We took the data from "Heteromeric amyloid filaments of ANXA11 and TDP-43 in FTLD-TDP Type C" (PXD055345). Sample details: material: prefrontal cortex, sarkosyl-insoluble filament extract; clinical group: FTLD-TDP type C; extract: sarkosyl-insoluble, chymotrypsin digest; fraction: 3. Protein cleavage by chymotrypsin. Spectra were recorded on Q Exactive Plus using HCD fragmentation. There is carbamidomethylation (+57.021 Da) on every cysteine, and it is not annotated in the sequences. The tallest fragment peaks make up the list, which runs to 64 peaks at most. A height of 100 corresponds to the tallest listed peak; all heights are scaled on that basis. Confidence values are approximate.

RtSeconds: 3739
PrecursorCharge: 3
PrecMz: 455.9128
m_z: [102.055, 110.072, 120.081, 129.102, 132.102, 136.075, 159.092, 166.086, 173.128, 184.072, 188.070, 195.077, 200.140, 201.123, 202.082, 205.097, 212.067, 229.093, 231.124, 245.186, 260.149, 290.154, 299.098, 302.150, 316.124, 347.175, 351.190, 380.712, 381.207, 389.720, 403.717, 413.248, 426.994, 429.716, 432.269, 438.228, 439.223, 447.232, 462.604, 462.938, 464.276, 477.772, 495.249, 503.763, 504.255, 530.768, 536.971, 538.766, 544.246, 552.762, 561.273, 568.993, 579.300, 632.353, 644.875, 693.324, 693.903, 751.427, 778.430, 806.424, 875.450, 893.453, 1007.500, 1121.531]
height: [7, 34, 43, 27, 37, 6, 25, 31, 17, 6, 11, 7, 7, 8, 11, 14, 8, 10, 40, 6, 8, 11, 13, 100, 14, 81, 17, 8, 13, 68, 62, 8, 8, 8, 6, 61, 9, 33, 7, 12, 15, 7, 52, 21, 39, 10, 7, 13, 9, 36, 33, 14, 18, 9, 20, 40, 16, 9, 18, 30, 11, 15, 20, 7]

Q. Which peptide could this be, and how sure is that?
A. RGHLDNISNNLL
Confidence in the match: 0.99

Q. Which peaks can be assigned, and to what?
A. b6++ (347.175), b7++ (403.717), b8-H2O++ (438.228), b9-H2O++ (495.249), b9++ (504.255), y1 (132.102), b10-NH3++ (552.762), immonium H (110.072), b8++ (447.232), b10++ (561.273), b7 (806.424), b9 (1007.500), b5 (579.300), a7 (778.430), b3 (351.190), internal IS-CO (173.128), b8 (893.453), b4 (464.276), internal SNN (316.124), b5++ (290.154), internal SN (202.082), b8-H2O (875.450), internal NN (229.093), internal IS (201.123), internal SN-H2O (184.072), y2 (245.186)

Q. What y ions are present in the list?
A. y1 and y2.

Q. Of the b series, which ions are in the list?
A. b3, b4, b5, b6, b7, b8, b9 and b10.

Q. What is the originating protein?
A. Aconitate hydratase, mitochondrial (ACO2, Q99798), residues 607 to 618.

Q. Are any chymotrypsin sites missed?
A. 2 in total, after L4 and L11.